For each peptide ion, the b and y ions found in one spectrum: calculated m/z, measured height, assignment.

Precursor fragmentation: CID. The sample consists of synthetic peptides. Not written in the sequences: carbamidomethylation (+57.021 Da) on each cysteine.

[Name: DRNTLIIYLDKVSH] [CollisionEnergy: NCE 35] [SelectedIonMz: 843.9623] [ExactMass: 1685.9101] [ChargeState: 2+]
No.	Product m/z	rel. int.	annotation
1	786.4489	100	y13++
2	826.4781	85	b7
3	1217.6525	71	b10
4	722.9116	63	b12++
5	713.3940	61	b6
6	766.4276	42	b13++
7	1444.8158	38	b12
8	1102.6255	37	b9
9	989.5414	33	b8
10	470.2722	26	y4
11	1345.7474	24	b11
12	861.4465	22	y7
13	698.3832	18	y6
14	974.5306	17	y8
15	1531.8479	15	b13
16	585.2991	13	y5
17	600.3100	9	b5
18	342.1772	7	y3
19	243.1088	6	y2
20	1087.6146	5	y9
21	1200.6987	4	y10
22	1415.7893	3	y12
23	487.2259	3	b4
24	495.2744	2	b8++
25	673.3774	2	b11++
26	544.3110	2	y9++
27	1301.7463	2	y11
28	651.3768	1	y11++
29	272.1353	1	b2
30	386.1783	1	b3
31	431.2269	1	y7++
32	609.3299	1	b10++

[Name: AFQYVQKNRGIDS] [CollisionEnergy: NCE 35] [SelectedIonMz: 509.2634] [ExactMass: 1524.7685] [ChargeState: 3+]
No.	Product m/z	rel. int.	annotation
1	654.3387	100	y11++
2	590.3094	48	y10++
3	710.8702	36	b12++
4	653.3568	19	b11++
5	219.1128	14	b2
6	727.8730	8	y12++
7	347.1714	5	b3
8	221.0768	4	y2
9	568.3040	3	b9++
10	459.2436	3	y8++
11	395.2143	2	y7++
12	609.3031	2	b5
13	547.2834	2	y5
14	661.3264	2	y6
15	596.8147	1	b10++
16	490.2534	1	b8++
17	737.3617	1	b6
18	789.4213	1	y7
19	391.1823	1	y4
20	433.2320	1	b7++
21	334.1609	1	y3
22	865.4567	1	b7
23	917.4799	1	y8
24	331.1668	1	y6++
25	1016.5483	1	y9
26	979.4996	1	b8
27	510.2347	1	b4
28	274.1454	1	y5++
29	1179.6117	1	y10
30	1192.6222	1	b10

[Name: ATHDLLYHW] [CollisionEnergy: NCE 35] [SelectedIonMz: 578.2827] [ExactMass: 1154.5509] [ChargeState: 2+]
No.	Product m/z	rel. int.	annotation
1	492.2403	100	y7++
2	476.2378	41	b8++
3	538.2620	29	b5
4	846.4145	20	y6
5	814.4094	15	b7
6	342.1561	13	y2
7	542.7642	11	y8++
8	505.2194	11	y3
9	651.3461	11	b6
10	731.3875	9	y5
11	618.3035	9	y4
12	425.1779	7	b4
13	951.4683	7	b8
14	983.4734	5	y7
15	310.1510	4	b3
16	205.0972	4	y1
17	173.0921	1	b2
18	366.1974	1	y5++
19	423.7109	1	y6++
20	213.0926	1	b4++
21	1084.5210	1	y8
22	326.1767	1	b6++

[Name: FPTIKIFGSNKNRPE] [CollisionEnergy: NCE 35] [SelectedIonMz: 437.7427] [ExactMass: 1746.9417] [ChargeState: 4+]
No.	Product m/z	rel. int.	annotation
1	501.9474	100	y13+++
2	501.9525	100	b13+++
3	401.2143	86	y3
4	496.2842	19	b9++
5	387.8719	11	y10+++
6	757.3951	9	y6
7	645.3517	8	y11++
8	245.1132	8	y2
9	245.1284	8	b2
10	451.2279	7	y8++
11	515.2573	7	y4
12	581.3042	6	y10++
13	468.2649	5	y12+++
14	587.3552	4	b5
15	350.7232	4	b6++
16	701.8937	2	y12++
17	411.9045	2	b11+++
18	459.2602	2	b4
19	617.3531	2	b11++
20	422.7172	2	y7++
21	350.1772	2	y9+++
22	752.4175	1	y13++
23	752.4252	1	b13++
24	424.2574	1	b7++
25	322.1797	1	y5++
26	553.3057	1	b10++
27	294.1812	1	b5++
28	258.1323	1	y4++
29	379.2012	1	y6++
30	430.5702	1	y11+++
31	215.1223	1	y5+++
32	346.1761	1	b3
33	452.7682	1	b8++
34	643.3522	1	y5
35	148.0604	1	y1
36	700.4392	1	b6
37	201.1108	1	y3++
38	901.4486	1	y8
39	844.4272	1	y7
40	253.1366	1	y6+++
41	282.1472	1	y7+++
42	674.3746	1	b12++
43	301.1544	1	y8+++
44	904.5291	1	b8
45	991.5612	1	b9
46	1161.6011	1	y10
47	847.5076	1	b7
48	1105.6040	1	b10

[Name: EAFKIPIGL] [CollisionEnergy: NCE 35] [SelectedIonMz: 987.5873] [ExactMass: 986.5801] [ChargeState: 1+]
No.	Product m/z	rel. int.	annotation
1	589.3344	100	b5
2	476.2504	29	b4
3	799.4713	13	b7
4	856.4927	10	b8
5	512.3442	8	y5
6	399.2602	6	y4
7	348.1554	5	b3
8	640.4392	4	y6
9	787.5076	4	y7
10	686.3872	3	b6
11	858.5447	2	y8
12	302.2074	1	y3

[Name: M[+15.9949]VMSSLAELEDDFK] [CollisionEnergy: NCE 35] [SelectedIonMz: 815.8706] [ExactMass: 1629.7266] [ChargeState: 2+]
No.	Product m/z	rel. int.	annotation
1	966.4415	100	y8
2	1253.5896	76	y11
3	1384.6301	67	y12
4	895.4044	59	y7
5	766.3618	52	y6
6	653.2777	41	y5
7	1166.5576	41	y10
8	1079.5255	38	y9
9	378.1516	30	b3
10	524.2351	27	y4
11	865.3794	20	b8
12	665.2997	20	b6
13	736.3368	19	b7
14	978.4634	18	b9
15	1107.5061	16	b10
16	247.1111	10	b2
17	1337.5599	10	b12
18	294.1812	10	y2
19	1222.5330	9	b11
20	1484.6284	8	b13
21	465.1836	8	b4
22	409.2082	7	y3
23	552.2156	4	b5
24	692.8187	4	y12++
25	1483.6985	3	y13
26	627.2985	3	y11++
27	742.3529	2	y13++
28	448.2058	1	y7++
29	483.7244	1	y8++
30	540.2664	1	y9++